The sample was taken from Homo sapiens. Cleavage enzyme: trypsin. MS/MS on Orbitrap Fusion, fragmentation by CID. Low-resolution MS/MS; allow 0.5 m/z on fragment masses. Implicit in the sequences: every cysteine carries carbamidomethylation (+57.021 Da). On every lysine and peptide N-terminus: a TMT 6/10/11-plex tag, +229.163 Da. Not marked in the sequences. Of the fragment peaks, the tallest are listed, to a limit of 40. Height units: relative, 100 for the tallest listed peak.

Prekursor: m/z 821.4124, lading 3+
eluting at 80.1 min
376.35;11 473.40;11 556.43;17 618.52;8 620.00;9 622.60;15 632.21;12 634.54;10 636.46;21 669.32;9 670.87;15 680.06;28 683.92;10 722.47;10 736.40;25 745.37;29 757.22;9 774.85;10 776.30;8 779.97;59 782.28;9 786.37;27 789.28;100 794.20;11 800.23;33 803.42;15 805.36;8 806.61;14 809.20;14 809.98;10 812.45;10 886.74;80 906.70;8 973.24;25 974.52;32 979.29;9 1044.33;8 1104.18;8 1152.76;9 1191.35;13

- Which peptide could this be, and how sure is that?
  ENPVGTFHCSMSPGNLEK
How sure: confident, 99%
Lower-ranked matches: none found

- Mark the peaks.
  376.35 [y1+], 473.40 [b2+], 556.43 [b8++], 618.52 [y3+], 636.46 [b9++], 669.32 [b4+], 670.87 [b10-H2O++], 680.06 [b10++], 779.97 [b12-H2O++], 789.28 [y5+ or b12++], 886.74 [y6+], 974.52 [b7+], 979.29 [b16++], 1044.33 [b17++]

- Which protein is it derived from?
  Tyrosine-protein phosphatase non-receptor type 9 (PTPN9, P43378), residues 313 to 330.

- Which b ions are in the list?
  b2, b4, b7, b8, b9, b10, b16 and b17.

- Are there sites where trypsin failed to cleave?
  None present.

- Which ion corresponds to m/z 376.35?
  That peak, m/z 376.35, is y1+: the last residue (K), charge 1+.